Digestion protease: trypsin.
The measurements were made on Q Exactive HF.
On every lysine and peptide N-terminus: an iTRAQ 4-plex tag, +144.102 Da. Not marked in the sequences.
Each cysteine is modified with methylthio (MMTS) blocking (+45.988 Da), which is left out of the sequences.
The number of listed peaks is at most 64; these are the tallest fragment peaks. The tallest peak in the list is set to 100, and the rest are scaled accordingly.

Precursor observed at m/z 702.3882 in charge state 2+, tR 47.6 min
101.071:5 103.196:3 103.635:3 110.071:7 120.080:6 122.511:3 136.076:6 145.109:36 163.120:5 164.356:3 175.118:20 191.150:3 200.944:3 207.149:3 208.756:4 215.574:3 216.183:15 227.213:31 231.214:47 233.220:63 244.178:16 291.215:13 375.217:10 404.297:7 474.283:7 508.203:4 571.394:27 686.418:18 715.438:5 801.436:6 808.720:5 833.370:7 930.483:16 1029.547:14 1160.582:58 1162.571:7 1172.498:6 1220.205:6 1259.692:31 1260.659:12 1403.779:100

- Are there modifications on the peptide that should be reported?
  No, none.

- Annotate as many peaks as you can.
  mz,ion
175.118,y(1)
571.394,y(5)
686.418,y(6)
801.436,y(7)
930.483,y(8)
1029.547,y(9)
1160.582,y(10)
244.178,b(1)
375.217,b(2)
474.283,b(3)
833.370,b(6)
216.183,a(1)
145.109,tag ion

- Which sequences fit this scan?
    VMVEDDALVIR, confident

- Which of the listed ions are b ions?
  b1, b2, b3 and b6.